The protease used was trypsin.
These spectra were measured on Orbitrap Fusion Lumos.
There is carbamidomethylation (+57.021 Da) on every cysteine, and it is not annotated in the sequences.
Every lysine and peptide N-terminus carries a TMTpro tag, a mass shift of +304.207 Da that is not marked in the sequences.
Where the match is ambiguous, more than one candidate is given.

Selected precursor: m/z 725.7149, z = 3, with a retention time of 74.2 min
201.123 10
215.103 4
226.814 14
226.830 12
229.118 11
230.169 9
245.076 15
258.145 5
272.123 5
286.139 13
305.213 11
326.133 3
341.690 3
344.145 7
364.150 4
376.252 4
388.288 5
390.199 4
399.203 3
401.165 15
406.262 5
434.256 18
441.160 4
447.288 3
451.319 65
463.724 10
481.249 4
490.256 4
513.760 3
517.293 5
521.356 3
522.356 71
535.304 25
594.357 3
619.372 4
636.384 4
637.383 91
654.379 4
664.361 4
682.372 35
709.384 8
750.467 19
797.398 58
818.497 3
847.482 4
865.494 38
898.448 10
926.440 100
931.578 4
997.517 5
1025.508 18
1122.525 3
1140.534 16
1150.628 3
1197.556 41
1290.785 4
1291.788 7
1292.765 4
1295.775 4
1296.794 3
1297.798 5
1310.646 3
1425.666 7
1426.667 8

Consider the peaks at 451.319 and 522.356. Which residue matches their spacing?
It works out to 71.037, which fits alanine (A) (residue mass 71.037).

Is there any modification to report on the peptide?
No reportable modification.

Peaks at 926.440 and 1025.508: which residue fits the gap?
The residue mass of valine (V) is 99.068, which matches the gap of 99.068.

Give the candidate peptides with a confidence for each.
ETFDEVDGIDIDAK (high)

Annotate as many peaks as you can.
y1 (451.319) | y2 (522.356) | y3 (637.383) | y4 (750.467) | y5 (865.494) | y8 (1150.628) | b1 (434.256) | b2 (535.304) | b3 (682.372) | b4 (797.398) | b5 (926.440) | b6 (1025.508) | b7 (1140.534) | b8 (1197.556) | b9 (1310.646) | b10 (1425.666) | y3-H2O (619.372) | y5-H2O (847.482) | b2-H2O (517.293) | b3-H2O (664.361) | b7-H2O (1122.525) | a1 (406.262) | a3 (654.379) | a5 (898.448) | a6 (997.517) | int(EV-CO) (201.123) | int(VD) (215.103) | int(EV) (229.118) | int(DE) (245.076) | int(VDG) (272.123) | int(DGI) (286.139) | int(DEV-H2O) (326.133) | int(DEV) (344.145) | int(TFD) (364.150) | int(EVDG) (401.165) | whole tag (305.213) | b10 M+1 (1426.667)